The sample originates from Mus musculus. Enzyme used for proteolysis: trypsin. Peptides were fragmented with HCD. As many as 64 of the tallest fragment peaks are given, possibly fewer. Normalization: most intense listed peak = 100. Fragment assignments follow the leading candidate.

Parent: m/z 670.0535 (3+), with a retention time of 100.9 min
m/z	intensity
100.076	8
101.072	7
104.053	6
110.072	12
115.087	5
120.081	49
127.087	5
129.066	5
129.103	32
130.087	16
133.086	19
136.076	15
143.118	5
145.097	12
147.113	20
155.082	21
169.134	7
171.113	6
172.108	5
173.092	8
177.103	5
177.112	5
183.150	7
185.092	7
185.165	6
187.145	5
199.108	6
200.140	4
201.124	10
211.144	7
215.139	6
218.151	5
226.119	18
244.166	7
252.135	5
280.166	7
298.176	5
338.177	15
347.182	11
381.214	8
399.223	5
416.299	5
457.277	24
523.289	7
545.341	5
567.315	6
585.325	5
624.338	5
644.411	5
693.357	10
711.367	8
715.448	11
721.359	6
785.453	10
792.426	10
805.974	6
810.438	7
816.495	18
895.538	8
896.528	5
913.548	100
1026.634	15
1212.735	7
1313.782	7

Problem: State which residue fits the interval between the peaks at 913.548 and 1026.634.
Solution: Taking the difference yields 113.086, in agreement with leucine or isoleucine (L/I), residue mass 113.084.

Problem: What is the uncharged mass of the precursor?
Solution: That works out to 2007.139 Da: (m/z − 1.00728) × 3.

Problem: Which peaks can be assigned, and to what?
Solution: y1 +K (147.113), y3 +RL (416.299), y4 +E (545.341), y5 +V (644.411), y6 +A (715.448), y7 +T (816.495), y8 +P (913.548), y8(2+) (457.277), y9 +I (1026.634), y11 +SV (1212.735), y12 +T (1313.782), y15(2+) +PSL (805.974), b2 +AT (173.092), y1-18 (129.103), y1-17 (130.087), y3-17(2+) (200.140), y8-18 (895.538), y8-17 (896.528), b2-18 (155.082), b3-18 (252.135), a2 (145.097), int. GA-28 (101.072), int. GA (129.066), int. AV-28 (143.118), int. AV (171.113), int. IP-28 (183.150), int. PS (185.092), int. LT-28 (187.145), int. TP (199.108), int. SL (201.124), int. IP (211.144), int. LT (215.139), int. PGA (226.119), int. PSL-18 (280.166), int. PSL (298.176), int. PSLT (399.223), int. PGAPSL (523.289), int. PSLTSV (585.325)

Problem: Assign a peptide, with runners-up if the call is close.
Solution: ATPGAPSLTSVIPTAVERLK (99%)

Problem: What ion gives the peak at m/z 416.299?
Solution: Peak at m/z 416.299, assigned y3: the last 3 residues (RLK), charge 1+.

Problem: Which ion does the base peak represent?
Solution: m/z 913.548 is assigned as y8, that is, the last 8 residues (PTAVERLK), charge 1+.

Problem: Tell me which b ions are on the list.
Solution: b2.